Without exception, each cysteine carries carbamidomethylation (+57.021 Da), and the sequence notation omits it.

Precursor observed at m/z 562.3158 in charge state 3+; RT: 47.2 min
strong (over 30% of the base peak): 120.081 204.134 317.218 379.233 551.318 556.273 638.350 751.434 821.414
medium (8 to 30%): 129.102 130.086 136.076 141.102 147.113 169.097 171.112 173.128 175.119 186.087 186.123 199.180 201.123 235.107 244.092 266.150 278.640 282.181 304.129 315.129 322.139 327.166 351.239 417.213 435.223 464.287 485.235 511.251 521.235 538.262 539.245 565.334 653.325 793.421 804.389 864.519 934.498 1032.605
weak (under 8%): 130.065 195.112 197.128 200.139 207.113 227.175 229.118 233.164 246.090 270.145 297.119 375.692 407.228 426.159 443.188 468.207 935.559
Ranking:
  LGANEAPPAIISSFLGK (0.99)
Modifications: none
Theoretical neutral mass: 1683.9196 Da
Mass error: +3.6 ppm
Intensity explained: 84%
Bond coverage: 13 of 16
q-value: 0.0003
Observed mass: 1683.926 Da
Matched peaks:
- y1+ +K, 147.113
- y2+ +G, 204.134
- y3+ +L, 317.218
- y4+ +F, 464.287
- y5+ +S, 551.318
- y6+ +S, 638.350
- y7+ +I, 751.434
- y8+ +I, 864.519
- y9+ +A, 935.559
- y10+ +P, 1032.605
- y11++ +P, 565.334
- b2+ +LG, 171.112
- b5+ +ANE, 485.235
- b6+ +A, 556.273
- b7+ +P, 653.325
- b9+ +PA, 821.414
- b10+ +I, 934.498
- y1-H2O+, 129.102
- y1-NH3+, 130.086
- y2-H2O+, 186.123
- b5-NH3+, 468.207
- b6-H2O+, 538.262
- b6-NH3+, 539.245
- b9-NH3+, 804.389
- a9+, 793.421
- int(AP-CO), 141.102
- int(AP), 169.097
- int(IS-CO), 173.128
- int(AN), 186.087
- int(PP), 195.112
- int(II-CO), 199.180
- int(IS), 201.123
- int(SF-CO), 207.113
- int(II), 227.175
- int(SF), 235.107
- int(NE), 244.092
- int(APP), 266.150
- int(PAI), 282.181
- int(ANE-H2O), 297.119
- int(SSF-H2O), 304.129
- int(ANE), 315.129
- int(SSF), 322.139
- int(PPAI), 379.233
- int(ISSF), 435.223
- immonium F, 120.081

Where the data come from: Proteins were subjected to digestion with trypsin. Run on Q Exactive, fragmented with HCD.